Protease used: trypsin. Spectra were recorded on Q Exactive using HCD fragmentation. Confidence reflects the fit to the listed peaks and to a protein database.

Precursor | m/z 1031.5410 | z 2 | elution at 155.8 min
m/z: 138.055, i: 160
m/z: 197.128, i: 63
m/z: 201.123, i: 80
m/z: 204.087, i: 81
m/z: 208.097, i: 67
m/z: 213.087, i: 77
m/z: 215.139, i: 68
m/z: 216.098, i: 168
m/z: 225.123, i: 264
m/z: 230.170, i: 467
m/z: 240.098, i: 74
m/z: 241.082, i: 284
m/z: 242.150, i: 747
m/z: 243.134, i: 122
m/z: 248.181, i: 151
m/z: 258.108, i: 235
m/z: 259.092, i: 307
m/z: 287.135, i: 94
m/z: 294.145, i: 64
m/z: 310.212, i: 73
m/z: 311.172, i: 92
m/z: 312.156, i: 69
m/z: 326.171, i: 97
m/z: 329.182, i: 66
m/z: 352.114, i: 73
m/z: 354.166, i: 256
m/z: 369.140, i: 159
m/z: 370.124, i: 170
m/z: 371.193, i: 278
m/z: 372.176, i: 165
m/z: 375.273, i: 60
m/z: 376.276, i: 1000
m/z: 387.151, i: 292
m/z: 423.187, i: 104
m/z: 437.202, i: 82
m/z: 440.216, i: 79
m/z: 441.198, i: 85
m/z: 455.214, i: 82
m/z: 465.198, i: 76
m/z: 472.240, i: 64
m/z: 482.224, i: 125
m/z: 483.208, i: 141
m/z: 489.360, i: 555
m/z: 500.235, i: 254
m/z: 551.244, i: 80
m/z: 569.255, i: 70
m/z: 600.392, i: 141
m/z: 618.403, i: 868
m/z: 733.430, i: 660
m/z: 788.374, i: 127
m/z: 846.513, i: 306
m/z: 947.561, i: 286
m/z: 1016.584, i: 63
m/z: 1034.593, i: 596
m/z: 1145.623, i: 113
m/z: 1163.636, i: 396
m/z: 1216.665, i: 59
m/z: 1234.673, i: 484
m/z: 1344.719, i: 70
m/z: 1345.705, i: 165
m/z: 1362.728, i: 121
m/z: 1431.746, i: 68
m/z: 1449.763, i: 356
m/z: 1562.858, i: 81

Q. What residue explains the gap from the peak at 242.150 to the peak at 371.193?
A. It works out to 129.043, which fits glutamate (E) (residue mass 129.043).

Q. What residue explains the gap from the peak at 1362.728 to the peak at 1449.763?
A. The distance between the peaks is 87.035, which fits the residue mass of serine (S), 87.032.

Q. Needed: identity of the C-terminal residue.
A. K, lysine.

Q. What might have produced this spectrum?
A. LQEELSQAESTIDELK[+229.1629] (confidence 0.99)

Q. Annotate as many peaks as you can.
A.
197.13 TI-H2O internal
201.12 LS internal
215.14 TI internal
216.10 SQ internal
225.12 b2-NH3+
230.17 tag ion
240.10 QE-H2O internal
241.08 EE-H2O internal
242.15 b2+
243.13 EL internal
258.11 QE internal
259.09 EE internal
287.14 SQA internal
311.17 LSQ-H2O internal
329.18 LSQ internal
354.17 b3-NH3+
369.14 QEE-H2O internal
371.19 b3+
372.18 EEL internal
376.28 y1+
387.15 QEE internal
472.24 a4+
482.22 b4-H2O+
483.21 b4-NH3+
489.36 y2+
500.24 b4+
600.39 y3-H2O+
618.40 y3+
733.43 y4+
846.51 y5+
947.56 y6+
1016.58 y7-H2O+
1034.59 y7+
1145.62 y8-H2O+
1163.64 y8+
1216.67 y9-H2O+
1234.67 y9+
1344.72 y10-H2O+
1345.71 y10-NH3+
1362.73 y10+
1431.75 y11-H2O+
1449.76 y11+
1562.86 y12+

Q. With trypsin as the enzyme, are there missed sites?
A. Missed cleavages: none.